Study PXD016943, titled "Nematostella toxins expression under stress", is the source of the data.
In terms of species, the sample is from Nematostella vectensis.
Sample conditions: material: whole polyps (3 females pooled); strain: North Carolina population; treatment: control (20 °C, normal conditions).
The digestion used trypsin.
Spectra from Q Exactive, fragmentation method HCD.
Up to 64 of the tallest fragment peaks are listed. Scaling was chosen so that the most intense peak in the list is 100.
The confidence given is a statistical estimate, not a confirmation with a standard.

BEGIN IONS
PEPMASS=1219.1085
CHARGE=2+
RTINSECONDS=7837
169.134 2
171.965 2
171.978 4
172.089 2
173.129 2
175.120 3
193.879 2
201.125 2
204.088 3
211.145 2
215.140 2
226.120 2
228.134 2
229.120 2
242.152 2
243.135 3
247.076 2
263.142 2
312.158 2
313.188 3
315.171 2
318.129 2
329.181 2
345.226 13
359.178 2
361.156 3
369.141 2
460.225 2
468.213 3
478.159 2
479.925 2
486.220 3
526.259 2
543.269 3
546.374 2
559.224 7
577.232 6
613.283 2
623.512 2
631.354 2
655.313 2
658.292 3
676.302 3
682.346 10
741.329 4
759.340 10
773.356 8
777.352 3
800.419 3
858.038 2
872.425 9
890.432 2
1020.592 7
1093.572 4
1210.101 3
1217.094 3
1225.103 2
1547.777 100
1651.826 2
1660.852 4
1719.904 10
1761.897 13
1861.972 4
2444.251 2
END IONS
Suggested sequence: SETC(cam)VVTIPEIDFSVEAGTLGGR, 90%
Modified residues: carbamidomethylation on C4
Elemental formula: C104H169N27O38S
Theoretical neutral mass: 2436.1843 Da
Precursor error: +7.5 ppm
Share of listed intensity explained: 62%
Bond coverage: 9 of 22
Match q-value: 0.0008
Organism: Nematostella vectensis
Precursor neutral mass: 2436.202 Da
Residues whose order the peaks leave open: S1-T3, P9-D12, F13-E16, A17-G22
Fragment annotation:
VT-CO internal: 173.129
y1: 175.120
VT internal: 201.125
IP internal: 211.145
TI internal: 215.140
LGG internal: 228.134
ID internal: 229.120
EI internal: 243.135
b3: 318.129
GTLG internal: 329.181
C(cam)VV internal: 359.178
TC(cam)V internal: 361.156
TC(cam)VV internal: 460.225
b4: 478.159
b5-H2O: 559.224
b5: 577.232
y7: 631.354
b6-H2O: 658.292
b6: 676.302
b7-H2O: 759.340
b7: 777.352
b8-H2O: 872.425
b8: 890.432
y11: 1093.572
precursor-H2O^2+: 1210.101
y15: 1547.777
y16: 1660.852
y17: 1761.897